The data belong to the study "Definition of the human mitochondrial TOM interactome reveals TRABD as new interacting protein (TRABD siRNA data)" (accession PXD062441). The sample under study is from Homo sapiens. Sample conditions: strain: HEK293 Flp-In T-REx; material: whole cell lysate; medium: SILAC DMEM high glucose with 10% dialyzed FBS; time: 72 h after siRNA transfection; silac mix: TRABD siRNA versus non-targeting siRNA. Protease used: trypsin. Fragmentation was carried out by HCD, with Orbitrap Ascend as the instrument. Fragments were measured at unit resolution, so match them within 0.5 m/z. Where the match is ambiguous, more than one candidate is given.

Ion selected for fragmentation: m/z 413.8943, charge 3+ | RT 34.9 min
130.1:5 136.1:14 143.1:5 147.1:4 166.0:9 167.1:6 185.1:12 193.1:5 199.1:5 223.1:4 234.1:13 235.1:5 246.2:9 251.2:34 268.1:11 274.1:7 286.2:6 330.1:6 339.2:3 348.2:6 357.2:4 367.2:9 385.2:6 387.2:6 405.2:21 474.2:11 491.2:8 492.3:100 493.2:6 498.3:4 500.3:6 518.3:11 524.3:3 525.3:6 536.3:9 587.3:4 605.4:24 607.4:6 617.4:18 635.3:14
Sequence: IHPTSVISGYR[Label:13C(6)15N(4)]
Estimated confidence: 99%
Formula: C49[13C]6H88N12[15N]4O16 | Calculated mass: 1238.6647 Da | Precursor error: -2.9 ppm | Explained intensity: 62% | Bond coverage: 6 of 10 | Protein: T-complex protein 1 subunit alpha (TCP1, P17987) | Taxon: Homo sapiens | Neutral mass: 1238.661 Da | Order not shown by the fragments: I1-H2, P3-S5, G9-Y10
Assignments: 136.1 is immonium Y, 185.1 is y1, 223.1 is a2, 234.1 is b2-NH3, 251.2 is b2, 405.2 is y3, 474.2 is y4-H2O, 492.3 is y4, 493.2 is y4 M+1, 518.3 is b5-H2O, 536.3 is b5, 587.3 is y5-H2O, 605.4 is y5, 635.3 is b6